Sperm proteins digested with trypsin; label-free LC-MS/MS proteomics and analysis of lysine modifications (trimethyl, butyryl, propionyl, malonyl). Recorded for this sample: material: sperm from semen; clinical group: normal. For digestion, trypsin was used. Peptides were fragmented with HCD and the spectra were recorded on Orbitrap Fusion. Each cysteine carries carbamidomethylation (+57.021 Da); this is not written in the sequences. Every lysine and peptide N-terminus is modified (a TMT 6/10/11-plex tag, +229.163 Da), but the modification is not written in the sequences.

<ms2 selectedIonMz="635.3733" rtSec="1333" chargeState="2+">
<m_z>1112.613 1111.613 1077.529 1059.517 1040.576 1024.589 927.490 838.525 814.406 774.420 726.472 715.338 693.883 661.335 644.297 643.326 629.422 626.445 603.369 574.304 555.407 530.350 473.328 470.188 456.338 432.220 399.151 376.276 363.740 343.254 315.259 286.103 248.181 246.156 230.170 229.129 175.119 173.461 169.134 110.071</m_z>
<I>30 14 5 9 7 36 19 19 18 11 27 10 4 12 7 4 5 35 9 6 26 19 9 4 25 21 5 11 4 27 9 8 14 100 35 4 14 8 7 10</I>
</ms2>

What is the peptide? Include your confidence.
LIVAPDADAR
How sure: very strong, 99%
Other possibilities: -

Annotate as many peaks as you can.
175.119 (y(1)) | 229.129 (y(2)-NH3) | 230.170 (tag ion) | 246.156 (y(2)) | 315.259 (a(1)) | 343.254 (b(1)) | 399.151 (internal PDAD) | 432.220 (y(4)) | 456.338 (b(2)) | 470.188 (internal PDADA) | 555.407 (b(3)) | 626.445 (b(4)) | 644.297 (y(6)) | 715.338 (y(7)) | 814.406 (y(8)) | 838.525 (b(6)) | 927.490 (y(9)) | 1024.589 (b(8))
Probable co-eluting peptide: SAADSISESVPVGPK (3+), giving 376.276 (y(1)) | 473.328 (y(2)) | 530.350 (y(3)) | 574.304 (b(4)) | 629.422 (y(4)) | 661.335 (b(5)) | 726.472 (y(5)) | 774.420 (b(6)) | 1077.529 (b(9))